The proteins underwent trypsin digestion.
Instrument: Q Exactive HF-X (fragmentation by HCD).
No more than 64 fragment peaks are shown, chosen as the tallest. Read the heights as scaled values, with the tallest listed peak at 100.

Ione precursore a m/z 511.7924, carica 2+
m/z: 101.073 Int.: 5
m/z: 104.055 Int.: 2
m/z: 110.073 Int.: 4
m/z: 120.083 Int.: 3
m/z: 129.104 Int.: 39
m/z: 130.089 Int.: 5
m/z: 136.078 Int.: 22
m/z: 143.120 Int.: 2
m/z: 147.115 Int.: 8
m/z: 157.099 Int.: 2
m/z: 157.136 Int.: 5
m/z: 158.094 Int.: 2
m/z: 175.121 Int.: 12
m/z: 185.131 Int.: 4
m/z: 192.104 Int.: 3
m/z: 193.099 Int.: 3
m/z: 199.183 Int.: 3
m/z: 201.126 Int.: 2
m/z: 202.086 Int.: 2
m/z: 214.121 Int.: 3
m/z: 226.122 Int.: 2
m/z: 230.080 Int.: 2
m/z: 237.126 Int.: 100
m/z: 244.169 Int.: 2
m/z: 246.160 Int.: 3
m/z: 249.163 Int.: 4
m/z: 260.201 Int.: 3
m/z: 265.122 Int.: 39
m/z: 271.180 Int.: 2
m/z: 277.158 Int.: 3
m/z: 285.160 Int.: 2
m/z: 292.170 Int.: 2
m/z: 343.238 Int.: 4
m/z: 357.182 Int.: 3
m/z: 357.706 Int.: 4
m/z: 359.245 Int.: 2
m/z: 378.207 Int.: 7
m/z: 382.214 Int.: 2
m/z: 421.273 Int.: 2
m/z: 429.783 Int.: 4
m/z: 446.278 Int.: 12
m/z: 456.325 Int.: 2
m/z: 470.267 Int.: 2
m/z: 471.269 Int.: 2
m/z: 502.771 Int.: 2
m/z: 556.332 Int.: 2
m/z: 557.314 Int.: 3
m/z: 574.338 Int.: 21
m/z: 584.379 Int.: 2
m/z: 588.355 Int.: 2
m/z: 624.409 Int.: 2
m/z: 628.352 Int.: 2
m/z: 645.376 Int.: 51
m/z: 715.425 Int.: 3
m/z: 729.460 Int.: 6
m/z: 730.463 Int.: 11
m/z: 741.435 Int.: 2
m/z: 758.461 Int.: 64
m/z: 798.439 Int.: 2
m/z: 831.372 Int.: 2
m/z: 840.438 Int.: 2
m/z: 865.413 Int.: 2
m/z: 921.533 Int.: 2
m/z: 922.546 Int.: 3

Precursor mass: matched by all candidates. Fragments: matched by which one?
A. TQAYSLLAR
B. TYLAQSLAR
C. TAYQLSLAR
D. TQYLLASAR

Answer: B

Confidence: almost certain
What each peak is:
175.12 y1
246.16 y2
359.25 y3
446.28 y4
574.34 y5
645.38 y6
758.46 y7
921.53 y8
265.12 b2
378.21 b3
158.09 y1-NH3
556.33 y5-H2O
557.31 y5-NH3
628.35 y6-NH3
741.44 y7-NH3
237.13 a2
157.14 int LA-CO
185.13 int LA
201.13 int SL
249.16 int YL-CO
277.16 int YL
101.07 immonium Q
136.08 immonium Y